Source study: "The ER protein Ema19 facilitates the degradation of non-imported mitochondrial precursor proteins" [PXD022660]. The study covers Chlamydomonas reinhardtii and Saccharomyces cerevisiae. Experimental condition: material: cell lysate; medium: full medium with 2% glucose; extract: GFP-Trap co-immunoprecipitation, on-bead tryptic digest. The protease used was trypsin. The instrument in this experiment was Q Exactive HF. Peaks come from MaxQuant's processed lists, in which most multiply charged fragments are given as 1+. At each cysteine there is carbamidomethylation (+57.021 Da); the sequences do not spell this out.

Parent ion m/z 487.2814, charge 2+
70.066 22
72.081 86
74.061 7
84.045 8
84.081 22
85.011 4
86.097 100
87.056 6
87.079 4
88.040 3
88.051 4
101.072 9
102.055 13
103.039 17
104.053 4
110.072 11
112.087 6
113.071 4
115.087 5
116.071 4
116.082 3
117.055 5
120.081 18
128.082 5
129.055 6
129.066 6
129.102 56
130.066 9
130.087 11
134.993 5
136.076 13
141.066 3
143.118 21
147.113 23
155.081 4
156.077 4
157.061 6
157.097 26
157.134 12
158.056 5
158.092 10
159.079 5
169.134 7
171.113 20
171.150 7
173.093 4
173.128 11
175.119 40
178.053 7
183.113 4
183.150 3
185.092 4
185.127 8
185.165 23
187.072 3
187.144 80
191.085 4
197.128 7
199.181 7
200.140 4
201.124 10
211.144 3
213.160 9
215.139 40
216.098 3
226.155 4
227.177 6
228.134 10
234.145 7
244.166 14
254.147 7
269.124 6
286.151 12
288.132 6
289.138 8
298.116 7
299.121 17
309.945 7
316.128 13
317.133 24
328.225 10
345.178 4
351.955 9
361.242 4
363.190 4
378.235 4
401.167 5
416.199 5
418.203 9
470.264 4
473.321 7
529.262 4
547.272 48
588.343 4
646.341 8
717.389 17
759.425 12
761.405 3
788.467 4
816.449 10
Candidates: {"TLLVPSESK": "99%"}
Elemental formula: C43H76N10O15; Monoisotopic mass: 972.5492 Da; Bond coverage: 6 of 8; Protein: DNA-directed RNA polymerase I subunit RPA34 (RPA34, P47006); Taxon: Saccharomyces cerevisiae; Cleavage: one end was not made by the enzyme; Order taken from the database: T1-L2, P5-S6
Peak annotations: 147.113 -> y1 | 234.145 -> y2 | 363.190 -> y3 | 547.272 -> y5 | 646.341 -> y6 | 759.425 -> y7 | 215.139 -> b2 | 328.225 -> b3 | 129.102 -> y1-H2O | 130.087 -> y1-NH3 | 345.178 -> y3-H2O | 529.262 -> y5-H2O | 197.128 -> b2-H2O | 74.061 -> a1 | 187.144 -> a2 | 401.167 -> internal PSES | 70.066 -> imm. P | 72.081 -> imm. V | 84.045 -> imm. E-H2O | 84.081 -> imm. K-NH3 | 86.097 -> imm. L/I | 102.055 -> imm. E